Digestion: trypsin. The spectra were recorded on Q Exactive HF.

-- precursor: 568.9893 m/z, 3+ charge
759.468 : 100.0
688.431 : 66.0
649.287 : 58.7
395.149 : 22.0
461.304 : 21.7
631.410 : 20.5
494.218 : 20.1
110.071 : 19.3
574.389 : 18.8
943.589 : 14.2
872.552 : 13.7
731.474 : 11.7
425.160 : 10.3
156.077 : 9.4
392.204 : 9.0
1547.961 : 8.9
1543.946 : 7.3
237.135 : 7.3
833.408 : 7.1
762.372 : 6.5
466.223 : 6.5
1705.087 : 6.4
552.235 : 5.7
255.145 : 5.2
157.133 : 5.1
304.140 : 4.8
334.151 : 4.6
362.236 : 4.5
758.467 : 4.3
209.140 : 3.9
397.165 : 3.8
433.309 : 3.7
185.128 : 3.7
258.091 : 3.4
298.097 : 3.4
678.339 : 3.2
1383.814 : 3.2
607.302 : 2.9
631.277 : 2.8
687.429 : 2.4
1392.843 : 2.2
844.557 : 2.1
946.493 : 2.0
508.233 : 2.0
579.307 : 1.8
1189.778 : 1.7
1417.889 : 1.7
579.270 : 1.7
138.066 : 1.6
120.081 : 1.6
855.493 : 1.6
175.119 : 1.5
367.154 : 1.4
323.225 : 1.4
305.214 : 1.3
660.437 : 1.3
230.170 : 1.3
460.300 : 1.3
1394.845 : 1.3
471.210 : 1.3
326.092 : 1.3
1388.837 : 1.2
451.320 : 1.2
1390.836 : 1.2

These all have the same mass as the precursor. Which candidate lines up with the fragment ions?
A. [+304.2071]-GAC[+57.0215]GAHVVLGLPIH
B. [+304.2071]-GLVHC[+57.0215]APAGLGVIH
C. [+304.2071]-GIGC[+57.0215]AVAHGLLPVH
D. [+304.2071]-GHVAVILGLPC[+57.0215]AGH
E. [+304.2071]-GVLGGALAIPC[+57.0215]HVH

E = [+304.2071]-GVLGGALAIPC[+57.0215]HVH.

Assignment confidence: 0.99
Assignments:
ion	m/z
H immonium	110.071
y1-18	138.066
y1	156.077
AL-28 internal	157.133
AL internal	185.128
y2-18	237.135
y2	255.145
PC[+57.0215] internal	258.091
C[+57.0215]H internal	298.097
cleaved tag	305.214
b1	362.236
y3	392.204
PC[+57.0215]H internal	395.149
C[+57.0215]HV internal	397.165
a2	433.309
b2	461.304
PC[+57.0215]HV internal	494.218
IPC[+57.0215]H internal	508.233
y4	552.235
b3	574.389
b4	631.410
y5	649.287
a5	660.437
b5	688.431
a6	731.474
b6	759.468
y6	762.372
y7	833.408
a7	844.557
b7	872.552
b8	943.589
y8	946.493